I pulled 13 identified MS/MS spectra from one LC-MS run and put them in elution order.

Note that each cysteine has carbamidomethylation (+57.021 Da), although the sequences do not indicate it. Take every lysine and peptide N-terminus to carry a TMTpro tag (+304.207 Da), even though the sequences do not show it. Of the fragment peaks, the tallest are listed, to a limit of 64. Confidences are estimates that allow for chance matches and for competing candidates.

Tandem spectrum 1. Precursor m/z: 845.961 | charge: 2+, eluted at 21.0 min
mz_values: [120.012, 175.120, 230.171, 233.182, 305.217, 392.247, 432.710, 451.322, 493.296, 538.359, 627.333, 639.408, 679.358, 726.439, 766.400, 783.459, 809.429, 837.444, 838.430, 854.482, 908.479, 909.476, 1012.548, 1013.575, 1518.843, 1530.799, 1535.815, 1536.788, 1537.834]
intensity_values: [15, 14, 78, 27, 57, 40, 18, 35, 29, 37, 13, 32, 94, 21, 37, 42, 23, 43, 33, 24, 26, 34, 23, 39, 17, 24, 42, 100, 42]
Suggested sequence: STADSAAGSTSK, 0.99
Interpreted peaks: y1 = 451.322, y2 = 538.359, y3 = 639.408, y4 = 726.439, y5 = 783.459, y6 = 854.482, y8 = 1012.548, b1 = 392.247, b2 = 493.296, b4 = 679.358, b5 = 766.400, b6 = 837.444, b7 = 908.479, intact tag = 305.217

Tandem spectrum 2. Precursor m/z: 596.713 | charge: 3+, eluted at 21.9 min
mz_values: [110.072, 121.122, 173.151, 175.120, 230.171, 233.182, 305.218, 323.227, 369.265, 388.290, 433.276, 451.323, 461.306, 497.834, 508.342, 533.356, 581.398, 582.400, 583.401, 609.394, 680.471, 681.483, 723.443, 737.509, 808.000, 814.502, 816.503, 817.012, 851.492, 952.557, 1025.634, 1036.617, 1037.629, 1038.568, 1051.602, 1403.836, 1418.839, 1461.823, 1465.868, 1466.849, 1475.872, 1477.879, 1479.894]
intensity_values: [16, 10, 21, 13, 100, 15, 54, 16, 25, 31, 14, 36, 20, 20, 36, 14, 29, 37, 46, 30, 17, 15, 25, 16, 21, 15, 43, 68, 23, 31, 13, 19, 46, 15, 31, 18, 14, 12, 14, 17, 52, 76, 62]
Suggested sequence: KVTGANTGK, 0.99
Interpreted peaks: y1 = 451.323, y2 = 508.342, y3 = 609.394, y4 = 723.443, y6 = 851.492, y7 = 952.557, y8 = 1051.602, b1 = 737.509, b1++ = 369.265, b4++ = 497.834, b5++ = 533.356, intact tag = 305.218

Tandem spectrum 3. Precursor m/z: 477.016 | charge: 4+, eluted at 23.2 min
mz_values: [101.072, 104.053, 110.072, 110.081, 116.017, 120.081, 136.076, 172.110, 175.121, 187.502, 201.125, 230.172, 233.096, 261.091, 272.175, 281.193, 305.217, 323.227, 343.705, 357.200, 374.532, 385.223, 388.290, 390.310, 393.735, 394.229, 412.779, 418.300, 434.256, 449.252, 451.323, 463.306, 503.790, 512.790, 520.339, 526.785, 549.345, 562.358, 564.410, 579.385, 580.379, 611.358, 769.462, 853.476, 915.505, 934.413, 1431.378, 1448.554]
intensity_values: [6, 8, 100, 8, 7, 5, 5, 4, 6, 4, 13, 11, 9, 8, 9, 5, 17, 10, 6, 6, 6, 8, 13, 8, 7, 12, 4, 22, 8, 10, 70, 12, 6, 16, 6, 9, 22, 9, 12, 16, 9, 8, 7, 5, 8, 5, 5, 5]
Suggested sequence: IMHTQHCEIK, 0.99
Interpreted peaks: y1 = 451.323, y2 = 564.410, y4 = 853.476, b1 = 418.300, b2 = 549.345, b3++ = 343.705, b4++ = 394.229, b5 = 915.505, b6++ = 526.785, b4-H2O++ = 385.223, b5-H2O++ = 449.252, a1 = 390.310, imm Q = 101.072, imm M = 104.053, imm H = 110.072, intact tag = 305.217

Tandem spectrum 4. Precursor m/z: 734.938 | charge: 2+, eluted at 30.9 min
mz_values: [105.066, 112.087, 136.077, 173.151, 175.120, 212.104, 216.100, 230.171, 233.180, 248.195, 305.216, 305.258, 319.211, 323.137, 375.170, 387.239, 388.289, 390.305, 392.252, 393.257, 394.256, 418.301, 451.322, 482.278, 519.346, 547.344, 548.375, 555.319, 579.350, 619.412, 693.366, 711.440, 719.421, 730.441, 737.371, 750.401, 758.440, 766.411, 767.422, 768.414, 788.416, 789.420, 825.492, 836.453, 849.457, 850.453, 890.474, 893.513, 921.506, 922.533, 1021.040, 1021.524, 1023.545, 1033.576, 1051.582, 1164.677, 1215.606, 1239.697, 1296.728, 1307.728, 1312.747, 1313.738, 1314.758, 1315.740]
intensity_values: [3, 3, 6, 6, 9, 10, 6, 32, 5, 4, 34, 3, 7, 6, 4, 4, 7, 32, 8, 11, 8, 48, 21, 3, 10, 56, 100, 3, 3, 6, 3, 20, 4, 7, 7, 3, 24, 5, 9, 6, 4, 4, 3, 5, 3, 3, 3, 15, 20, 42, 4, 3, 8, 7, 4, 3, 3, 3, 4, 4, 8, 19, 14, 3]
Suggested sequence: IEPNYPK, 0.99
Interpreted peaks: y1 = 451.322, y2 = 548.375, y3 = 711.440, y5 = 922.533, y6 = 1051.582, b1 = 418.301, b2 = 547.344, b4 = 758.440, b5 = 921.506, y6-H2O = 1033.576, a1 = 390.305, a2 = 519.346, a4 = 730.441, a5 = 893.513, internal-PN = 212.104, internal-PNY = 375.170, imm Y = 136.077, intact tag = 305.216

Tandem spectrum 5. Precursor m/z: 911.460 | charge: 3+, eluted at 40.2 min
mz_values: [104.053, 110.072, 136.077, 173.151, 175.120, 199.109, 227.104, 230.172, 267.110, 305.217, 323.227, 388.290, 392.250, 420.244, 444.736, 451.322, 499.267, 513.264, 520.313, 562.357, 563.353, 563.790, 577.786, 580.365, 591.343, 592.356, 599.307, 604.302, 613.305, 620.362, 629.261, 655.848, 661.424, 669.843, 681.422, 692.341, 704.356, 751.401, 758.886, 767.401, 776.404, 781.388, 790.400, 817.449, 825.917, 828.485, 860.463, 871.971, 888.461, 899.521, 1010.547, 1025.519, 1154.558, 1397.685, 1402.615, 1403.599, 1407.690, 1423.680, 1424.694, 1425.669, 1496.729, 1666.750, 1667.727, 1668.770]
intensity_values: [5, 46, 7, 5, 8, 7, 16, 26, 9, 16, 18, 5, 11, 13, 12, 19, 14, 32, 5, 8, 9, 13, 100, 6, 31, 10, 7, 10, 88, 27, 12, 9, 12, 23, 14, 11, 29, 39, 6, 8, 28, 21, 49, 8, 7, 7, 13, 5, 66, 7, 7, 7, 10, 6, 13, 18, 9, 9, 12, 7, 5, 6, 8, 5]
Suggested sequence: SQAPETTMDQDPEVAFTEK, 0.90
Interpreted peaks: y1 = 451.322, y2 = 580.365, y3 = 681.422, y4 = 828.485, y5 = 899.521, b1 = 392.250, b2 = 520.313, b3 = 591.343, b5 = 817.449, y2-H2O = 562.357, a3 = 563.353, imm M = 104.053, intact tag = 305.217

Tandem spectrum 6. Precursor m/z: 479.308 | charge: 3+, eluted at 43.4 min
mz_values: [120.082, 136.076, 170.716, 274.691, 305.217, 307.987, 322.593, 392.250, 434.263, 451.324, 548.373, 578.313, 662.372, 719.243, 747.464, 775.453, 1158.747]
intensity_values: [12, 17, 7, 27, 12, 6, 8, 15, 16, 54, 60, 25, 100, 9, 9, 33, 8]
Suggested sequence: EIDLIPK, 0.98
Interpreted peaks: y1 = 451.324, y2 = 548.373, y2++ = 274.691, b1 = 434.263, b3 = 662.372, b4 = 775.453, a4 = 747.464, intact tag = 305.217

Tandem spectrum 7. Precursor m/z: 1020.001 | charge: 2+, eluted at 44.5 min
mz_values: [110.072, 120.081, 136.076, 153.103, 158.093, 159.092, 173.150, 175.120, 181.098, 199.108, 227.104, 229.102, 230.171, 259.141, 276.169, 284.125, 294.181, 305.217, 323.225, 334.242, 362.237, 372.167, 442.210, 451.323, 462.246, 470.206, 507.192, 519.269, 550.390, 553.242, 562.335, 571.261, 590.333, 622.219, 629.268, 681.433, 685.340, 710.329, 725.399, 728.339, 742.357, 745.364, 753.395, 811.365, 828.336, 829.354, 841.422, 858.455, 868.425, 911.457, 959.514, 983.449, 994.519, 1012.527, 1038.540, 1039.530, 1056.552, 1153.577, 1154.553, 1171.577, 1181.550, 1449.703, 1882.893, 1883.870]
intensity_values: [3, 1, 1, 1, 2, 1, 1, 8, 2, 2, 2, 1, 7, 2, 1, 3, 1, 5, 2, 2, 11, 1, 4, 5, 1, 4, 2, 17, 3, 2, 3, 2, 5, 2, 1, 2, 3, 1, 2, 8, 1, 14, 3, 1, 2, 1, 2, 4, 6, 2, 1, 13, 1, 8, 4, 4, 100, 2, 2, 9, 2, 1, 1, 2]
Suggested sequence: GPMYDDPTLPEGWTR, 0.99
Interpreted peaks: y1 = 175.120, y2 = 276.169, y3 = 462.246, y4 = 519.269, y6 = 745.364, y7 = 858.455, y9 = 1056.552, y10 = 1171.577, b1 = 362.237, b3 = 590.333, b4 = 753.395, b5 = 868.425, b6 = 983.449, b8 = 1181.550, y1-NH3 = 158.093, y2-NH3 = 259.141, y6-NH3 = 728.339, y7-NH3 = 841.422, y9-H2O = 1038.540, y9-NH3 = 1039.530, y10-H2O = 1153.577, y10-NH3 = 1154.553, a1 = 334.242, a3 = 562.335, a4 = 725.399, internal-PT-H2O = 181.098, internal-PT = 199.108, internal-PE = 227.104, internal-PM = 229.102, internal-PEG = 284.125, internal-PEGW = 470.206, internal-PMYD = 507.192, internal-PMYDD = 622.219, imm Y = 136.076, imm W = 159.092, intact tag = 305.217

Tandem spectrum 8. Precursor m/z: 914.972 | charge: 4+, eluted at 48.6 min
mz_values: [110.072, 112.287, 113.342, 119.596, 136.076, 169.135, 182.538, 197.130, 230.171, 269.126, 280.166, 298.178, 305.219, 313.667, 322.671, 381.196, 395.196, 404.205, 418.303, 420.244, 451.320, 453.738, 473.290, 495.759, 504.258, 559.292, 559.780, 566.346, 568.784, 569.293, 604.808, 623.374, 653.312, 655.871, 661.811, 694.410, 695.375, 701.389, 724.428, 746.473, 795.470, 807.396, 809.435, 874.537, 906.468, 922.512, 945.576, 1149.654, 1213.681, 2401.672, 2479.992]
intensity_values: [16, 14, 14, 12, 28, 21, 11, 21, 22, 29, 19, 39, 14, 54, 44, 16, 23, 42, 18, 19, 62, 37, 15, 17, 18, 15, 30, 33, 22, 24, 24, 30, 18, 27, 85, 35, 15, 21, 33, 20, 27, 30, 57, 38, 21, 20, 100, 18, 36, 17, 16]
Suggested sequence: DHSYVTEADVISTVEFNHTGELLATGDK, 0.90
Interpreted peaks: y1 = 451.320, y2 = 566.346, y3 = 623.374, y4 = 724.428, y5 = 795.470, b1 = 420.244, b3++ = 322.671, b4 = 807.396, b4++ = 404.205, b5 = 906.468, b5++ = 453.738, b6++ = 504.258, b7++ = 568.784, b9++ = 661.811, b3-H2O++ = 313.667, b4-H2O++ = 395.196, b7-H2O++ = 559.780, imm H = 110.072, imm Y = 136.076, intact tag = 305.219

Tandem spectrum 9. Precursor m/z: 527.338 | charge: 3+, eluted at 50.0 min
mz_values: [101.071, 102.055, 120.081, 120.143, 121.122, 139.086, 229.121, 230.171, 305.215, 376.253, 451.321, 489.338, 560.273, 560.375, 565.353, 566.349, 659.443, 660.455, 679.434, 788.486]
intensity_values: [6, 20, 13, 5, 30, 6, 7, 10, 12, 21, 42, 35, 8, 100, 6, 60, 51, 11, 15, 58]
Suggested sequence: ALAVELLDK, 0.99
Interpreted peaks: y1 = 451.321, y2 = 566.349, y3 = 679.434, b1 = 376.253, b2 = 489.338, b3 = 560.375, b4 = 659.443, b5 = 788.486, internal-VE = 229.121, imm E = 102.055, intact tag = 305.215

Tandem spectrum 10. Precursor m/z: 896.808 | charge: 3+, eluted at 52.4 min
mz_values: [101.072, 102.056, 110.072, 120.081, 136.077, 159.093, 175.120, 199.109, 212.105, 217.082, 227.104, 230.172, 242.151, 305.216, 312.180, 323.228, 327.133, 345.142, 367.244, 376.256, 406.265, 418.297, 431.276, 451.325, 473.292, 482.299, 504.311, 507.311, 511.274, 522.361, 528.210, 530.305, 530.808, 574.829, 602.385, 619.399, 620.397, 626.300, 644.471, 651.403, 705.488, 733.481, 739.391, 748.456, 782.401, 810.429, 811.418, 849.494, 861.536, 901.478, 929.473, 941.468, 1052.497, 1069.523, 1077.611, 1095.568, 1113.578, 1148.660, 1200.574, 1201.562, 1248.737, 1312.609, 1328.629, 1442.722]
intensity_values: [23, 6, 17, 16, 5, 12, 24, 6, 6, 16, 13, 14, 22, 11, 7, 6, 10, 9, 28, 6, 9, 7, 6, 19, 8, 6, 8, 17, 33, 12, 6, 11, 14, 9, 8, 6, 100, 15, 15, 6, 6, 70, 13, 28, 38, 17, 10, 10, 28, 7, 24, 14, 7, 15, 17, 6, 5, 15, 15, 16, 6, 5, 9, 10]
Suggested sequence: TTLLQTDAVLQMQMAIDQAHR, 0.90
Interpreted peaks: y1 = 175.120, y2 = 312.180, y4 = 511.274, y5 = 626.300, y6 = 739.391, y7 = 810.429, y8 = 941.468, y9 = 1069.523, y10 = 1200.574, y11 = 1328.629, b1 = 406.265, b2 = 507.311, b3 = 620.397, b4 = 733.481, b5 = 861.536, b7 = 1077.611, b8 = 1148.660, y9-NH3 = 1052.497, b3-H2O = 602.385, a4 = 705.488, internal-TD = 217.082, internal-LQ = 242.151, internal-QTD-H2O = 327.133, internal-QTD = 345.142, imm Q = 101.072, imm H = 110.072, intact tag = 305.216

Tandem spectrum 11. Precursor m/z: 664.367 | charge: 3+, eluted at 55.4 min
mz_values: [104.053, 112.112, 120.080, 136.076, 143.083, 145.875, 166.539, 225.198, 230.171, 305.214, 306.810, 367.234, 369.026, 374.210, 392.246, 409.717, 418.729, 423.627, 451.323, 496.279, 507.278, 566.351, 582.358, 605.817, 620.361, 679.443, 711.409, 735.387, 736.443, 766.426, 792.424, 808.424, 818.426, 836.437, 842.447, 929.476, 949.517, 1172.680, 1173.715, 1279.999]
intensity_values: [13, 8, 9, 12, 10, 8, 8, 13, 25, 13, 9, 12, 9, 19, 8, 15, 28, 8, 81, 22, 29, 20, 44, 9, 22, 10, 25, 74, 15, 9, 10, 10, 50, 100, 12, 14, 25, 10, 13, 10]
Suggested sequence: SDLDTLLSMEMK, 0.99
Interpreted peaks: y1 = 451.323, y2 = 582.358, y3 = 711.409, y4 = 842.447, y5 = 929.476, b1 = 392.246, b2 = 507.278, b3 = 620.361, b4 = 735.387, b5 = 836.437, b6 = 949.517, b5-H2O = 818.426, imm M = 104.053, intact tag = 305.214

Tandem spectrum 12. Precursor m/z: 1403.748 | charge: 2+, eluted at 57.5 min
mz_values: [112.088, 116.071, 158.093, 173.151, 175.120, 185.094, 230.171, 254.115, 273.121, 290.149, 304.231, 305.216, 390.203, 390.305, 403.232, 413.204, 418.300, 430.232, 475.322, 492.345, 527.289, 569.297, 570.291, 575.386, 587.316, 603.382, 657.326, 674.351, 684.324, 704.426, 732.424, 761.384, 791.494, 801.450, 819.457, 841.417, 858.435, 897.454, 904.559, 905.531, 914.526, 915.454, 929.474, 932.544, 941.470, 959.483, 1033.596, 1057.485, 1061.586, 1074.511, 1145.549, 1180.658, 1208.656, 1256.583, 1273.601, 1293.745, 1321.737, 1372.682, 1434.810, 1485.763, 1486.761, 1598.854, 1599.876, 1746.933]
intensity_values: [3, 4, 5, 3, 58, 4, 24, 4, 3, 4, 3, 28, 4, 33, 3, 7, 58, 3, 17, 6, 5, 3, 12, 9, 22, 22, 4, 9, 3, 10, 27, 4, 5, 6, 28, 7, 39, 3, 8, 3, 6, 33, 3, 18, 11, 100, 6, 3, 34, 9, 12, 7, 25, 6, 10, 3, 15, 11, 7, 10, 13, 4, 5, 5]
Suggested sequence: IGQESLEFILVQADTPSSPSIDR, 0.99
Interpreted peaks: y1 = 175.120, y2 = 290.149, y3 = 403.232, y5 = 587.316, y6 = 674.351, y7 = 761.384, y8 = 858.435, y9 = 959.483, y10 = 1074.511, y11 = 1145.549, y12 = 1273.601, y13 = 1372.682, y14 = 1485.763, y15 = 1598.854, b1 = 418.300, b2 = 475.322, b3 = 603.382, b4 = 732.424, b5 = 819.457, b6 = 932.544, b7 = 1061.586, b8 = 1208.656, b9 = 1321.737, y1-NH3 = 158.093, y2-NH3 = 273.121, y5-NH3 = 570.291, y6-NH3 = 657.326, y8-NH3 = 841.417, y9-H2O = 941.470, y10-NH3 = 1057.485, y12-NH3 = 1256.583, y17-NH3++ = 929.474, b5-H2O = 801.450, b6-H2O = 914.526, a1 = 390.305, a3 = 575.386, a4 = 704.426, a7 = 1033.596, a8 = 1180.658, a9 = 1293.745, internal-PS = 185.094, internal-LEF = 390.203, internal-PSID = 413.204, internal-PSSPSI = 569.297, imm R-NH3 = 112.088, intact tag = 305.216, y14 isotope = 1486.761

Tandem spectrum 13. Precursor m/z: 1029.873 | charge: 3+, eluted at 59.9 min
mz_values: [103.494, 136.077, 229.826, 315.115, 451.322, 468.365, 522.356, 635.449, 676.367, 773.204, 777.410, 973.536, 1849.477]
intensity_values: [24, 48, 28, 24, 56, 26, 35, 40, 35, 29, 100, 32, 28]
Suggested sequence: ADGQTPVSMQDMLTCATIDILAK, 0.90
Interpreted peaks: y1 = 451.322, y2 = 522.356, y3 = 635.449, b4 = 676.367, b5 = 777.410, b7 = 973.536

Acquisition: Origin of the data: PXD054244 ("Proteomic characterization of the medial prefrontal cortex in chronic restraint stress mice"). The biological material was derived from Mus musculus. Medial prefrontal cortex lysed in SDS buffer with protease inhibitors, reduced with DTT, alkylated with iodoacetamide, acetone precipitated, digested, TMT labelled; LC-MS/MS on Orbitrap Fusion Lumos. Sample conditions: material: medial prefrontal cortex. Proteolysis was carried out with trypsin. The mass spectrometer was Orbitrap Fusion Lumos.